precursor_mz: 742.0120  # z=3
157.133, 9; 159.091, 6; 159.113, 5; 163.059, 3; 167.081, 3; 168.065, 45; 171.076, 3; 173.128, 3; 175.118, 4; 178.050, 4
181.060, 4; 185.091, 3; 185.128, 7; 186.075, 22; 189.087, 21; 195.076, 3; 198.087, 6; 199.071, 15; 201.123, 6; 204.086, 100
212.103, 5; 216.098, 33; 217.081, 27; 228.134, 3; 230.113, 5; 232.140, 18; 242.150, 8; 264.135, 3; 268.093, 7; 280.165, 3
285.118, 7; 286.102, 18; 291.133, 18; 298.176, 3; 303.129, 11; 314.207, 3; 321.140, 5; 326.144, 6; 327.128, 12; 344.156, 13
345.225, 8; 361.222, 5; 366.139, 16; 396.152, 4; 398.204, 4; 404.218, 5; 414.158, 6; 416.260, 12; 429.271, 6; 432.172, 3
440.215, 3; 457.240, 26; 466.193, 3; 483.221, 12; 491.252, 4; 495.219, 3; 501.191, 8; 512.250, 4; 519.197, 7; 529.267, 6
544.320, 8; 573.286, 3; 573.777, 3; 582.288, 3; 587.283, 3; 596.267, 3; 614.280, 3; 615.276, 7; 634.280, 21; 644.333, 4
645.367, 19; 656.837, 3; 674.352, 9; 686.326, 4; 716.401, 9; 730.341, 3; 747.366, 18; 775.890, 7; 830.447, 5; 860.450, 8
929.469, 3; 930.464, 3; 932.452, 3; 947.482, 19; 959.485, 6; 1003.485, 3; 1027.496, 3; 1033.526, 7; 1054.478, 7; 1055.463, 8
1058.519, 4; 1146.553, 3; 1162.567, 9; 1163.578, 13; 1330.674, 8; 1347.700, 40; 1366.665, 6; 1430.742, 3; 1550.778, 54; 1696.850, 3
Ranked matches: {"ALGFEN(+876.32)ATQALGR": "90%"}
Modifications: an N-glycan of composition HexNAc2Hex2Fuc1 on N6 | Calculated monoisotopic mass: 2223.0166 Da | Mass error: -1.1 ppm | Share of listed intensity explained: 47% | Bond coverage: 11 of 12 | Protein match: Galectin-3-binding protein (LGALS3BP, Q08380) | Protein positions: 64-76 | Organism: Homo sapiens | Measured neutral mass: 2223.014 Da | Order not fixed by the main ion series: A1-L2
Peak assignments: a2 = 157.133, HexNAc-2H2O = 168.065, y1 = 175.118, b2 = 185.128, HexNAc-H2O = 186.075, HexNAc = 204.086, internal TQ-H2O = 212.103, internal TQ = 230.113, y2 = 232.140, b3 = 242.150, y3 = 345.225, HexHexNAc = 366.139, y4 = 416.260, y5 = 544.320, y11-H2O 2+ = 573.286, y11-NH3 2+ = 573.777, y11 2+ = 582.288, b6-NH3 = 615.276, y6 = 645.367, Y0 2+ = 674.352, y7 = 716.401, Y1 2+ = 775.890, y8 = 830.447, b9 = 932.452, y9 = 959.485, b10 = 1003.485, y11-NH3 = 1146.553, y11 = 1163.578, Y0 = 1347.700, Y1 = 1550.778, Y1+Fuc = 1696.850

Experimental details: Material from Homo sapiens was analysed. Sample details: strain: HepG2; material: cell lysate; genotype: stable expression of FLAG-tagged CAD; treatment: pull-down with bait FLAG-CAD; extract: anti-FLAG M2 affinity purification, on-bead tryptic digest. Enzyme: trypsin. Instrument: Q Exactive (fragmentation by HCD).